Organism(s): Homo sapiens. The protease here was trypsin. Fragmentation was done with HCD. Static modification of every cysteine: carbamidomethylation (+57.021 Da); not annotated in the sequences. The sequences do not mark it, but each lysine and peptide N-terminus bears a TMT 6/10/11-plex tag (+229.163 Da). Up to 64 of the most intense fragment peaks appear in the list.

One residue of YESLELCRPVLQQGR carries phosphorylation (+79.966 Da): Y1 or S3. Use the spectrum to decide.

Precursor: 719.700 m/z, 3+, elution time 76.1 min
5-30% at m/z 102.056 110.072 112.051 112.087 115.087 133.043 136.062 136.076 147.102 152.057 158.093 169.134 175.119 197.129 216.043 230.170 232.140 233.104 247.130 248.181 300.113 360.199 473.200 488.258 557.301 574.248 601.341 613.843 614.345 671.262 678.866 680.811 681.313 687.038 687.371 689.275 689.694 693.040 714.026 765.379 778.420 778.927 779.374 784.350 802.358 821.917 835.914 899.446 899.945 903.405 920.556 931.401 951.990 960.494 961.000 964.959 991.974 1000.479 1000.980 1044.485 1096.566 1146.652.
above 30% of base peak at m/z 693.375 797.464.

Y1 bears the modification, and the peptide is Y(+79.97)ESLELCRPVLQQGR. Checked against b1+ at 473.200 and y13++ at 778.420: Y1 fits, no fit for S3.

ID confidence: 99%
Annotated peaks:
| m/z | ion |
|---|---|
| 175.119 | y1+ |
| 232.140 | y2+ |
| 360.199 | y3+ |
| 488.258 | y4+ |
| 601.341 | y5+ |
| 797.464 | y7+ |
| 557.301 | y9++ |
| 613.843 | y10++ |
| 778.420 | y13++ |
| 473.200 | b1+ |
| 689.275 | b3+ |
| 802.358 | b4+ |
| 931.401 | b5+ |
| 1044.485 | b6+ |
| 680.811 | b8++ |
| 899.446 | b12++ |
| 158.093 | y1-NH3+ |
| 1096.566 | y9-NH3+ |
| 671.262 | b3-H2O+ |
| 784.350 | b4-H2O+ |
| 574.248 | a2+ |
| 903.405 | a5+ |
| 687.038 | precursor-H3PO4+++ |
| 714.026 | precursor-NH3+++ |
| 102.056 | imm. E |
| 112.087 | imm. R-NH3 |
| 133.043 | imm. C(cam) |
| 136.076 | imm. Y |
| 216.043 | imm. Y(ph) |
| 230.170 | intact tag |
| 614.345 | y10++ M+1 |
| 681.313 | b8++ M+1 |
| 778.927 | y13++ M+1 |
| 899.945 | b12++ M+1 |